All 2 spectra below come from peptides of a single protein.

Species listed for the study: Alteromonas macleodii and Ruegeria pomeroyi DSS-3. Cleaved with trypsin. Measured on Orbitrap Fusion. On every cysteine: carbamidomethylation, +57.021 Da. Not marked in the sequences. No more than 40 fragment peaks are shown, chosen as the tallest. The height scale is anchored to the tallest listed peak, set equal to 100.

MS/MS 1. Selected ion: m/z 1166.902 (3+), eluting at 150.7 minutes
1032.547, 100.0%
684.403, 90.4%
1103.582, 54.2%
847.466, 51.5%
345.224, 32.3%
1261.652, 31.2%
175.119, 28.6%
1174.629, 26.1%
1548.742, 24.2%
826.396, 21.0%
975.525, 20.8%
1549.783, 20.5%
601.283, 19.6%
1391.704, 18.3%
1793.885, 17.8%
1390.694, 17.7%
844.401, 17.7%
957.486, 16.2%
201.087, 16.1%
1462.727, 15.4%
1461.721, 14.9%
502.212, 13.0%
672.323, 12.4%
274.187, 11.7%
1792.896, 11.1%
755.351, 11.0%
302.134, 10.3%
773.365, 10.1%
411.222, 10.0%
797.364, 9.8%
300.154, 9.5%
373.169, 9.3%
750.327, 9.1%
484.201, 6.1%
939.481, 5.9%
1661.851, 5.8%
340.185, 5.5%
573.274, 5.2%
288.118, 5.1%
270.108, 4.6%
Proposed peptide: AEVSDVATAIYEGTDAIMLSAESAAGQYPLEAVR
Reliability: 99%
Peaks accounted for:
1032.547, 100.0% [y9]
684.403, 90.4% [y6]
1103.582, 54.2% [y10]
847.466, 51.5% [y7]
345.224, 32.3% [y3]
1261.652, 31.2% [y12]
175.119, 28.6% [y1]
1174.629, 26.1% [y11]
1548.742, 24.2% [none]
826.396, 21.0% [b9-H2O]
975.525, 20.8% [y8]
1549.783, 20.5% [none]
601.283, 19.6% [b6]
1391.704, 18.3% [y13 M+1]
1793.885, 17.8% [y17 M+1]
1390.694, 17.7% [y13]
844.401, 17.7% [b9]
957.486, 16.2% [b10]
201.087, 16.1% [b2]
1462.727, 15.4% [y14 M+1]
1461.721, 14.9% [y14]
502.212, 13.0% [b5]
672.323, 12.4% [b7]
274.187, 11.7% [y2]
1792.896, 11.1% [y17]
755.351, 11.0% [b8-H2O]
302.134, 10.3% [internal-VSD]
773.365, 10.1% [b8]
411.222, 10.0% [internal-PLEA]
797.364, 9.8% [none]
300.154, 9.5% [b3]
373.169, 9.3% [internal-SDVA]
750.327, 9.1% [none]
484.201, 6.1% [b5-H2O]
939.481, 5.9% [b10-H2O]
1661.851, 5.8% [y16]
340.185, 5.5% [internal-PLE]
573.274, 5.2% [none]
288.118, 5.1% [internal-EGT]
270.108, 4.6% [internal-EGT-H2O]

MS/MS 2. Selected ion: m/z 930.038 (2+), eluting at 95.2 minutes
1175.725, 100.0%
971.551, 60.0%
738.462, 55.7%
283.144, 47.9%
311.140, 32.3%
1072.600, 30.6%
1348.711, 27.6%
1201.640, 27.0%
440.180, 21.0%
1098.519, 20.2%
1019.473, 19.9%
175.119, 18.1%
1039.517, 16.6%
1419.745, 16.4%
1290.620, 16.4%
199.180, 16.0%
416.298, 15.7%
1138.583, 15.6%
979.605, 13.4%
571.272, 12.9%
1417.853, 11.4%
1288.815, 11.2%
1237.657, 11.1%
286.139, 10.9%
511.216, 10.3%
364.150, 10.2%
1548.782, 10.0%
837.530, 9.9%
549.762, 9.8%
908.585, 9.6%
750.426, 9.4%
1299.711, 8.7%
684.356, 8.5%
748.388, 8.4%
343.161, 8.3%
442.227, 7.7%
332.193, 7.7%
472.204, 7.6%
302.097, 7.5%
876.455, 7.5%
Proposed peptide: GDLGVELPVAAVPPIQKR
Reliability: 99%
Peaks accounted for:
1175.725, 100.0% [y11]
971.551, 60.0% [none]
738.462, 55.7% [y6]
283.144, 47.9% [none]
311.140, 32.3% [none]
1072.600, 30.6% [none]
1348.711, 27.6% [none]
1201.640, 27.0% [none]
440.180, 21.0% [none]
1098.519, 20.2% [none]
1019.473, 19.9% [none]
175.119, 18.1% [y1]
1039.517, 16.6% [none]
1419.745, 16.4% [none]
1290.620, 16.4% [none]
199.180, 16.0% [none]
416.298, 15.7% [none]
1138.583, 15.6% [none]
979.605, 13.4% [y9]
571.272, 12.9% [b6]
1417.853, 11.4% [y13]
1288.815, 11.2% [y12]
1237.657, 11.1% [none]
286.139, 10.9% [b3]
511.216, 10.3% [none]
364.150, 10.2% [none]
1548.782, 10.0% [none]
837.530, 9.9% [y7]
549.762, 9.8% [none]
908.585, 9.6% [none]
750.426, 9.4% [none]
1299.711, 8.7% [none]
684.356, 8.5% [b7]
748.388, 8.4% [none]
343.161, 8.3% [b4]
442.227, 7.7% [b5]
332.193, 7.7% [none]
472.204, 7.6% [none]
302.097, 7.5% [none]
876.455, 7.5% [none]
Apparently also in the isolation window: FYEAFETPTELDLKR (2+, m/z 929.96): b2 311.14, y3 416.30, b3 440.18, b4 511.22, y8 971.55, y9 1072.60, y10 1201.64, y11 1348.71, y12 1419.75, y13 1548.78

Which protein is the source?
Pyruvate kinase (pyk, Q5LMG3, Ruegeria pomeroyi).

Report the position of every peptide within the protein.
GDLGVELPVAAVPPIQKR (242-259), AEVSDVATAIYEGTDAIMLSAESAAGQYPLEAVR (290-323).

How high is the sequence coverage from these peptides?
Coverage: 52 of 481 residues, 11%.